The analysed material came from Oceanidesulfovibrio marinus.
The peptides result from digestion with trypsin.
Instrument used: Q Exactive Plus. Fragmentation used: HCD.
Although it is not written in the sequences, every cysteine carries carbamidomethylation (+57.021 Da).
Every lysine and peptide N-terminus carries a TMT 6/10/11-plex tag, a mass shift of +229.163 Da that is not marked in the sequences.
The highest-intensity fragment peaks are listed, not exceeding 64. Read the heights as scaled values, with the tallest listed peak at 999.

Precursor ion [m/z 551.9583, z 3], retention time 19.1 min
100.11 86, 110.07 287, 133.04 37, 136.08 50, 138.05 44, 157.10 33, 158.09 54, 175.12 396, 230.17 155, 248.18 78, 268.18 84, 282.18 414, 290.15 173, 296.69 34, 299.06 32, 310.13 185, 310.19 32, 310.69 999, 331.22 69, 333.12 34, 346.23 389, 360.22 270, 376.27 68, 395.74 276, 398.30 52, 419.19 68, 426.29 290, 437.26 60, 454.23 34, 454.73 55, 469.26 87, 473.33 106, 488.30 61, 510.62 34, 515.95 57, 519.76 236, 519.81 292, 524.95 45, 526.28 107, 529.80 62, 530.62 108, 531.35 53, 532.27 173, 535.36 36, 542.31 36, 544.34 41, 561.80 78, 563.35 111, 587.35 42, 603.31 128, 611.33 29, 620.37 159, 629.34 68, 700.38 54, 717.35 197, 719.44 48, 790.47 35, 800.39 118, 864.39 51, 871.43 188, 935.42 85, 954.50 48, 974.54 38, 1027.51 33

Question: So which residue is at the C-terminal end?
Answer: R, that is, arginine.

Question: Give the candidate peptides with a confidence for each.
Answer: PVHGVAM(+15.99)NALEDR (confidence 0.99)

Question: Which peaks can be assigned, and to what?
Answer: b4^2 at 310.69, b3^2 at 282.18, y1 at 175.12, b2 at 426.29, immonium H at 110.07, b6^2 at 395.74, b5^2 at 360.22, y6 at 717.35, y8-CH4SO at 871.43, y4 at 532.27, y2 at 290.15, b4 at 620.37, tag ion at 230.17, y5 at 603.31, y7-CH4SO at 800.39, b3 at 563.35, precursor-CH4SO^3 at 530.62, b8^2 at 526.28, b7^2 at 469.26, y8 at 935.42, b9^2 at 561.80, y3 at 419.19, y1-NH3 at 158.09, a2 at 398.30, y7 at 864.39, b5 at 719.44, a3 at 535.36, b6 at 790.47, AM(+15.99)N internal at 333.12, y10-CH4SO at 1027.51, GV internal at 157.10